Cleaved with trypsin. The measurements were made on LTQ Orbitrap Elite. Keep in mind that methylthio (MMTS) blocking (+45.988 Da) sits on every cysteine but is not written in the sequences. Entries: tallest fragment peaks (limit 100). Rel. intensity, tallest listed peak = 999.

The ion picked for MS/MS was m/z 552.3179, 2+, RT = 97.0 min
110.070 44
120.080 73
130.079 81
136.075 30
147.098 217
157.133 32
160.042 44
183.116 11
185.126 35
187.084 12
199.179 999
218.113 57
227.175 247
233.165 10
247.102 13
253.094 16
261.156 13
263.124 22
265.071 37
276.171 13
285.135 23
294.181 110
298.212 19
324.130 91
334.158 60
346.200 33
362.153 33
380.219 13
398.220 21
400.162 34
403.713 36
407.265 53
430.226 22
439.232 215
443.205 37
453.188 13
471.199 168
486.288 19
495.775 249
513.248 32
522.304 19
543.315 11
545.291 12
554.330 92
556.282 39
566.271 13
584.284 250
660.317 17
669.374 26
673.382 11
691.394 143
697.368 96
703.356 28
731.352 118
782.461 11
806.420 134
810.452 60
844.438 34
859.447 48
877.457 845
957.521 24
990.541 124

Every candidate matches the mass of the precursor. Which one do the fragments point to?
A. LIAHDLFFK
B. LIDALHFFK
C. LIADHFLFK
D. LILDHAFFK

C, namely LIADHFLFK. In terms of matched b and y ions, the counts are 13 for A, 10 for B, 16 for C and 8 for D.

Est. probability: 0.99
Explained peaks:
mz,ion
294.18,y2
407.27,y3
554.33,y4
691.39,y5
346.20,y5^2
806.42,y6
403.71,y6^2
877.46,y7
439.23,y7^2
990.54,y8
495.78,y8^2
227.18,b2
298.21,b3
697.37,b6
810.45,b7
957.52,b8
276.17,y2-18
859.45,y7-18
430.23,y7-18^2
199.18,a2
669.37,a6
782.46,a7
543.32,p-18^2
253.09,int DH
285.14,int HF
324.13,int ADH
398.22,int HFL
400.16,int DHF
471.20,int ADHF
513.25,int DHFL
545.29,int HFLF
110.07,Imm-H
120.08,Imm-F